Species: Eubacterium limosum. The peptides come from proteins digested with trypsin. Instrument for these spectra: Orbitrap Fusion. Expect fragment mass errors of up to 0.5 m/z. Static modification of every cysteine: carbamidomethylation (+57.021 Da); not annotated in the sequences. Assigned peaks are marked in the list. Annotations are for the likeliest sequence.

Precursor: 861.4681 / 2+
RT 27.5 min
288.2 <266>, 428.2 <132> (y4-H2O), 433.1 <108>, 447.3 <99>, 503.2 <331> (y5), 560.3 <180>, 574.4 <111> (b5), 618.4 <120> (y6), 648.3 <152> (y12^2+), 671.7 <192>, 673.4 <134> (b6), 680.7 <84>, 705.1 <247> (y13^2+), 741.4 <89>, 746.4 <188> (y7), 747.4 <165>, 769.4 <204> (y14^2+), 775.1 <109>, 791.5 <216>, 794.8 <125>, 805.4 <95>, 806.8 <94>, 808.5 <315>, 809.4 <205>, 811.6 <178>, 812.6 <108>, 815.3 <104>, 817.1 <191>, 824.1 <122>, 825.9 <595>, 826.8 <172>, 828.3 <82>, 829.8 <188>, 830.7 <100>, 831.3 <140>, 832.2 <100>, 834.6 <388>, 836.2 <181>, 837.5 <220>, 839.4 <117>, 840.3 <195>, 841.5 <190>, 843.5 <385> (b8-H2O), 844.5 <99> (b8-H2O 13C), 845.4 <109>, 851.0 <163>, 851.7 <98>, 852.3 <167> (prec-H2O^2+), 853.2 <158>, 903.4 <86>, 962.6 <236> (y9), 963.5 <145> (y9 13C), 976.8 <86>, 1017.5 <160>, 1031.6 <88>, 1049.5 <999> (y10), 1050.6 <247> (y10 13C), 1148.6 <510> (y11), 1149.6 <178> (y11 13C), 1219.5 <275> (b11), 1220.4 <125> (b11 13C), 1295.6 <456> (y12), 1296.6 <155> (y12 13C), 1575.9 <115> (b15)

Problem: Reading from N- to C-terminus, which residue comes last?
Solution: Lysine (K).

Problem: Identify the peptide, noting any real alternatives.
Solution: IAEIFVSTDKDGTVVK
Confidence: near certain, 99%

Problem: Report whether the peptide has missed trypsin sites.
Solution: Cleavage did not occur after K10; the total is 1.